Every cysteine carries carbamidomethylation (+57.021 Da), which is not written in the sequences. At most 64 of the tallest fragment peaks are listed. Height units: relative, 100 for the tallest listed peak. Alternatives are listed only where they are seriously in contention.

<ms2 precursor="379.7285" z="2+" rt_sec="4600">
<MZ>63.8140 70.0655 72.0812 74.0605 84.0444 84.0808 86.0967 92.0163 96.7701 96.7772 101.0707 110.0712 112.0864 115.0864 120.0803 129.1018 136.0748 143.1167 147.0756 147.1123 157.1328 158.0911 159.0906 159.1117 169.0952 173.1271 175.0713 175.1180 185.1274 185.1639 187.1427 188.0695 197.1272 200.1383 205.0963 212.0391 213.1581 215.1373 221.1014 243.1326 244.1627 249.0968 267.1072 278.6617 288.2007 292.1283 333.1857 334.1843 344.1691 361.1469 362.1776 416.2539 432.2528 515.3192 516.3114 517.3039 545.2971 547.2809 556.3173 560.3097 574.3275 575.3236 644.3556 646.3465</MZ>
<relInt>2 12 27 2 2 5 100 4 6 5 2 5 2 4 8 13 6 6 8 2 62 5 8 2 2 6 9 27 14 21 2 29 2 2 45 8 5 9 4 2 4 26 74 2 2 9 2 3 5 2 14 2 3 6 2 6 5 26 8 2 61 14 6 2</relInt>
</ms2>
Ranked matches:
  ALGTQLR (highly likely, 95%)
Mods: none
Mass error: -2.9 ppm
Matched intensity: 38%
Peptide ends: one end was not made by the enzyme
Order not fixed by the main ion series: A1-L2, T4-Q5
What each peak is:
imm. L/I 86.0967
a2 157.1328
y5 574.3275
y1 175.1180
b2 185.1274
y5-H2O 556.3173
y4 517.3039
y1-NH3 158.0911
imm. Q-NH3 84.0444
imm. Q 101.0707
imm. R-NH3 112.0864
imm. T 74.0605
y5-H2O^2 278.6617
y2 288.2007

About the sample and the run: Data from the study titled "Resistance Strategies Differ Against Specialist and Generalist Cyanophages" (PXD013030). Sample conditions: organism: Synechococcus; treatment: cyanophage infection. Protease for the digest: trypsin. The instrument was Q Exactive, and the fragmentation method was HCD.